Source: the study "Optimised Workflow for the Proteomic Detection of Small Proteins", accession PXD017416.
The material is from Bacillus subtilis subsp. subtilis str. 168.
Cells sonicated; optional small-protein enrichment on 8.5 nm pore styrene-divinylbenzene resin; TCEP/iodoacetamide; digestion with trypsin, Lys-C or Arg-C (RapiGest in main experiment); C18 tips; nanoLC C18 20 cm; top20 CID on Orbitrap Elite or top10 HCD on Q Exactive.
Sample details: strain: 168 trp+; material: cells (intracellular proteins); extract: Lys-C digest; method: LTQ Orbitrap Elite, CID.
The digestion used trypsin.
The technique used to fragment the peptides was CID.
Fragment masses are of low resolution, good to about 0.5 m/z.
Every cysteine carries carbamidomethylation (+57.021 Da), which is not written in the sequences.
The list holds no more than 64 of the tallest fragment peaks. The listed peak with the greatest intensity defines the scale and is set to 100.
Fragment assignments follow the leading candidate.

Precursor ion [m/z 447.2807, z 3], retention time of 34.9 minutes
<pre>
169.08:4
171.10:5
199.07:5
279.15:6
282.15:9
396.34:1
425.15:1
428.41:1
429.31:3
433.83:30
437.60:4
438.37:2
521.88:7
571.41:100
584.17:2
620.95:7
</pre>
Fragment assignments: y9^2+ 521.88 | y10^2+ +V 571.41 | y11^2+ +V 620.95 | b2 +VV 199.07 | a2 171.10
Interpretation: VVVLRPDLSLTK, probability 90%
Modifications: none
Precursor mass error: -2.4 ppm
Backbone bonds with an ion: 3 of 11
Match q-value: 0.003
Source protein: Chorismate mutase AroH (aroH, P19080)
Protein positions: 112-123
Taxon: Bacillus subtilis